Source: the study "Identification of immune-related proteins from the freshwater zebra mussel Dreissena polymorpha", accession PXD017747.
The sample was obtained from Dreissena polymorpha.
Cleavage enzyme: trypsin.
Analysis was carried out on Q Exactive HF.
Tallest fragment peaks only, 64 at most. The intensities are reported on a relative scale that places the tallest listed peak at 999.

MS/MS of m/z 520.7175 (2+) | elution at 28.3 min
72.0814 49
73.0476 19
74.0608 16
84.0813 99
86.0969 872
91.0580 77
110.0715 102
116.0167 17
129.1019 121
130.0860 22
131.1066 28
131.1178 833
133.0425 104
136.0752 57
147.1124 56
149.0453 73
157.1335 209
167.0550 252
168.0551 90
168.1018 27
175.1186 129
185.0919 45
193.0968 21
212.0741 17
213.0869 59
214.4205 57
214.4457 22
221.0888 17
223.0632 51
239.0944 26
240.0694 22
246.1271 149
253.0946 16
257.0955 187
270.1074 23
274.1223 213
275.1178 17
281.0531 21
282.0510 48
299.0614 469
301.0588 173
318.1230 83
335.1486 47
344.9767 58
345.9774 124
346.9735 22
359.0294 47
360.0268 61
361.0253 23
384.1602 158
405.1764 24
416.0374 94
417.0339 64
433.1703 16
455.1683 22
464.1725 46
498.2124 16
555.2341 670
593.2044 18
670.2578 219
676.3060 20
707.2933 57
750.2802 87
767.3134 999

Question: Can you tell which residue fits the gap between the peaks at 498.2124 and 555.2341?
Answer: The peaks are 57.0217 apart, matching glycine (G) with residue mass 57.0215.

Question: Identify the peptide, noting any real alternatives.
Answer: LC[Carbamidomethyl]PDGYC[Carbamidomethyl]R
Reliability: confident
Alternatives: -

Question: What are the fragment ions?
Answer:
175.1186,y1+
335.1486,y2+
498.2124,y3+
555.2341,y4+
670.2578,y5+
767.3134,y6+
384.1602,y6++
464.1725,y7++
274.1223,b2+
318.1230,y2-NH3+
750.2802,y6-NH3+
455.1683,y7-H2O++
246.1271,a2+
185.0919,int. PD-CO
213.0869,int. PD
270.1074,int. PDG
433.1703,int. PDGY
593.2044,int. PDGYC[Carbamidomethyl]
86.0969,immonium L/I
133.0425,immonium C(cam)
136.0752,immonium Y

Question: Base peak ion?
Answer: The signal at m/z 767.3134 is annotated y6+: the last 6 residues (PDGYCR), charge 1+.

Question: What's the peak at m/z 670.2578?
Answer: The peak at m/z 670.2578 is the ion y5+, which here means the last 5 residues (DGYCR), charge 1+.